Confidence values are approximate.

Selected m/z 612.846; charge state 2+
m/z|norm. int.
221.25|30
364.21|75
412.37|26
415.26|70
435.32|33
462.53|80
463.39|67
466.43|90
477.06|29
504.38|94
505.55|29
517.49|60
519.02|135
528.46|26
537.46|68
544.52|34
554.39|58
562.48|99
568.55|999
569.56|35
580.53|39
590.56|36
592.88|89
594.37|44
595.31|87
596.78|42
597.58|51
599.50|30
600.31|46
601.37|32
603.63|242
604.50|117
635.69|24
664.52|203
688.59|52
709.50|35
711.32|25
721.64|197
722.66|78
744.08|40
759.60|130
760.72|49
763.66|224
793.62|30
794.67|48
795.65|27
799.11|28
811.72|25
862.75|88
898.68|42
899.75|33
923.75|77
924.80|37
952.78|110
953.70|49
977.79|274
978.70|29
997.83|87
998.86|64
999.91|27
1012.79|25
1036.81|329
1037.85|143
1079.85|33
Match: VLPGVAALDEAVA
Est. probability: 0.65
Alternatives: anything else (prob. 0.35)
Measured neutral mass: 1223.677 Da
Marked peaks: b_5 at 466.43; y_5 at 504.38; y_5 M+1 at 505.55; b_6 at 537.46; a_7 at 580.53; b_7-H2O at 590.56; y_6-H2O at 599.50; y_7 at 688.59; b_8 at 721.64; b_8 M+1 at 722.66; y_8 at 759.60; y_8 M+1 at 760.72; y_11 at 1012.79; b_11 at 1036.81; b_11 M+1 at 1037.85

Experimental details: The sample under study is from Selaginella moellendorffii. Sample details: run type: fraction series; material: green tissue; extract: native protein extract, size exclusion chromatography; fraction: SEC fraction 26. The proteins had been digested by trypsin. Acquisition instrument: Orbitrap Fusion Lumos. Low-resolution MS/MS; allow 0.5 m/z on fragment masses.